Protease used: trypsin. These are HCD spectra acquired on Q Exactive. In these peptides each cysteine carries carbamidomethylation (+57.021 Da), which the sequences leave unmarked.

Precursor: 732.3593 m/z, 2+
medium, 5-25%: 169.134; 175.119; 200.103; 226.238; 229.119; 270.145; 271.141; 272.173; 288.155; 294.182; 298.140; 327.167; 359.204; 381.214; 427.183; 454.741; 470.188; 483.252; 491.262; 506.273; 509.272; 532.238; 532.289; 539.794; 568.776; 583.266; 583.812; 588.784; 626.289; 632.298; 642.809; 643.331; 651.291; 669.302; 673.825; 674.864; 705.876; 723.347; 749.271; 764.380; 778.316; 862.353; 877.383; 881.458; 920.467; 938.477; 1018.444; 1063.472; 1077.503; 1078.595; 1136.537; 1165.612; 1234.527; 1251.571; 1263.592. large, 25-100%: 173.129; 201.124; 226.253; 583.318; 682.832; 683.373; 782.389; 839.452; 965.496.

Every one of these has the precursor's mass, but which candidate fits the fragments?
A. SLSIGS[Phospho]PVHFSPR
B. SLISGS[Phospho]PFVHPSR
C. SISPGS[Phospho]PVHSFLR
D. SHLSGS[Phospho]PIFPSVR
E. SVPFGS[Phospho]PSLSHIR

Choice A (SLSIGS[Phospho]PVHFSPR).

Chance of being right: 99%
Matched peaks: y1 = 175.12, y2 = 272.17, y3 = 359.20, y4 = 506.27, y5 = 643.33, y7 = 839.45, y9 = 1063.47, y9²⁺ = 532.24, y10²⁺ = 588.78, y11 = 1263.59, y11²⁺ = 632.30, b2 = 201.12, b3 = 288.16, y8-H3PO4²⁺ = 454.74, y9-H3PO4 = 965.50, y9-H3PO4²⁺ = 483.25, y10-H3PO4²⁺ = 539.79, y11-H3PO4 = 1165.61, b3-H2O = 270.15, a2 = 173.13, parent-H3PO4²⁺ = 683.37, parent-H2O²⁺ = 723.35